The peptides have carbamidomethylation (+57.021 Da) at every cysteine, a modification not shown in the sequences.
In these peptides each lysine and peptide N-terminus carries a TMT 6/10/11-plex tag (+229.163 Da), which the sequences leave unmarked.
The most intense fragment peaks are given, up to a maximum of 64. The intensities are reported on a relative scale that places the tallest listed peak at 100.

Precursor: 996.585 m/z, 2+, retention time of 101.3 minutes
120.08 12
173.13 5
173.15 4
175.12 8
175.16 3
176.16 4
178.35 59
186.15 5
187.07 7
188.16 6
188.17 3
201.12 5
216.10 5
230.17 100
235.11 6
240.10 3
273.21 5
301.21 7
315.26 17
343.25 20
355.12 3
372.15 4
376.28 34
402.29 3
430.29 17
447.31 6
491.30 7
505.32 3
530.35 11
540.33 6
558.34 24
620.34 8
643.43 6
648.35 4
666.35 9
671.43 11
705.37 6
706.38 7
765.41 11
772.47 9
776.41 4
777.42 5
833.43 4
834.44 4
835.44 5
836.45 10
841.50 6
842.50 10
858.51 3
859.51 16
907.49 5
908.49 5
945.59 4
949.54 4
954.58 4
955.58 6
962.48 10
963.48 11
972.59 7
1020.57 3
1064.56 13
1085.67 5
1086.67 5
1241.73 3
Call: LSQLTSLLSSIEDK (confident, 99%)
Molecular formula: C82[13C]8H156N18[15N]2O29
Calculated mass: 1991.1556 Da
Explained intensity: 53%
Bonds covered: 11 of 13
Peaks accounted for: 230.17 [intact tag], 315.26 [a1], 343.25 [b1], 376.28 [y1], 402.29 [a2], 430.29 [b2], 491.30 [y2], 530.35 [a3], 540.33 [b3-H2O], 558.34 [b3], 620.34 [y3], 643.43 [a4], 671.43 [b4], 772.47 [b5], 841.50 [b6-H2O], 859.51 [b6], 907.49 [y6], 908.49 [y6 iso1], 954.58 [b7-H2O], 972.59 [b7], 1020.57 [y7], 1085.67 [b8], 1086.67 [b8 iso1], 1241.73 [b10-H2O]

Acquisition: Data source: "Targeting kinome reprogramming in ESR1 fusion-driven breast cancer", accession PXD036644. Organisms in this study: Homo sapiens and Mus musculus. Peptides were produced with trypsin as the protease. Acquired on LTQ Orbitrap with HCD.